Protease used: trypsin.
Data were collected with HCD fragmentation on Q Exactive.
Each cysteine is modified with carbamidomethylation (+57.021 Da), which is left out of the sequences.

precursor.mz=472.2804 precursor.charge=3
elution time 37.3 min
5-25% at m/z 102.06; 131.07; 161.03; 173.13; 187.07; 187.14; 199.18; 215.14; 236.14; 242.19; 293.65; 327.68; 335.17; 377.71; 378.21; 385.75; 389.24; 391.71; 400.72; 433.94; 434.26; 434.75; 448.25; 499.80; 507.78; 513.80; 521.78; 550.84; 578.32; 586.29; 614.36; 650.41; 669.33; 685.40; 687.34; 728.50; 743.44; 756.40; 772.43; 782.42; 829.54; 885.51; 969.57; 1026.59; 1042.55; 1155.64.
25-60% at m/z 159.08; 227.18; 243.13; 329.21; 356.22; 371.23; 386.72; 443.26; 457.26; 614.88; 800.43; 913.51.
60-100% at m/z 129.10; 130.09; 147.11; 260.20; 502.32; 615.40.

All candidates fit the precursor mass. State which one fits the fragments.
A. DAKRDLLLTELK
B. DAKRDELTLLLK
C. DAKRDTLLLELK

The peptide is DAKRDTLLLELK (C).

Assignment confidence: almost certain
Assignments: 147.11 [y1], 260.20 [y2], 389.24 [y3], 502.32 [y4], 615.40 [y5], 829.54 [y7], 550.84 [y9²⁺], 614.88 [y10²⁺], 650.41 [y11²⁺], 433.94 [y11³⁺], 187.07 [b2], 236.14 [b4²⁺], 293.65 [b5²⁺], 687.34 [b6], 800.43 [b7], 400.72 [b7²⁺], 913.51 [b8], 457.26 [b8²⁺], 1026.59 [b9], 513.80 [b9²⁺], 1155.64 [b10], 578.32 [b10²⁺], 129.10 [y1-H2O], 130.09 [y1-NH3], 242.19 [y2-H2O], 371.23 [y3-H2O], 669.33 [b6-H2O], 335.17 [b6-H2O²⁺], 782.42 [b7-H2O], 391.71 [b7-H2O²⁺], 448.25 [b8-H2O²⁺], 159.08 [a2], 772.43 [a7], 885.51 [a8], 187.14 [int(TL-CO)], 199.18 [int(LL-CO)], 215.14 [int(TL)], 227.18 [int(LL)], 243.13 [int(LE)], 356.22 [int(LLE)], 102.06 [imm E]